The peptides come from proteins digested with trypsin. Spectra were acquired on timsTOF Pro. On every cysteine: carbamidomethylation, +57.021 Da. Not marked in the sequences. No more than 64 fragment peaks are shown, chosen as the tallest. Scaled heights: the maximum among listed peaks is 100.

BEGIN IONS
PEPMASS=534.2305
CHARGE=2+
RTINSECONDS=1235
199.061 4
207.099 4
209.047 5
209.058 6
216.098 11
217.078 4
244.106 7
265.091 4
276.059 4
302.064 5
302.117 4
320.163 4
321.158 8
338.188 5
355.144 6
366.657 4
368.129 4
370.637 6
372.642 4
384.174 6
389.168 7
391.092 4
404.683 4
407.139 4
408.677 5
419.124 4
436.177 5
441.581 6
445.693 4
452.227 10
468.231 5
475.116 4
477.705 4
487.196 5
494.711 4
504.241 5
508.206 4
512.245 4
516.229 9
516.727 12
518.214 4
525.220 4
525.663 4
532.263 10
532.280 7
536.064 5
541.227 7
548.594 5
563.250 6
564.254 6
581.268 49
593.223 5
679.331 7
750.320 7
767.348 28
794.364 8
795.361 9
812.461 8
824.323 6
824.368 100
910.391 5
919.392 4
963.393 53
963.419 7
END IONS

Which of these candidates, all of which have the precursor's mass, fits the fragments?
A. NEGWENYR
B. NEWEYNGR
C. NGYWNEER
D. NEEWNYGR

A, namely NEGWENYR. Matched b and y ions stand at 7 for A, 1 for B, 0 for C and 1 for D.

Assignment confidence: confident
Annotation: 338.188 y2 | 452.227 y3 | 581.268 y4 | 767.348 y5 | 384.174 y5++ | 824.368 y6 | 487.196 b4 | 321.158 y2-NH3 | 563.250 y4-H2O | 750.320 y5-NH3 | 216.098 a2 | 525.220 p-H2O++ | 244.106 int GW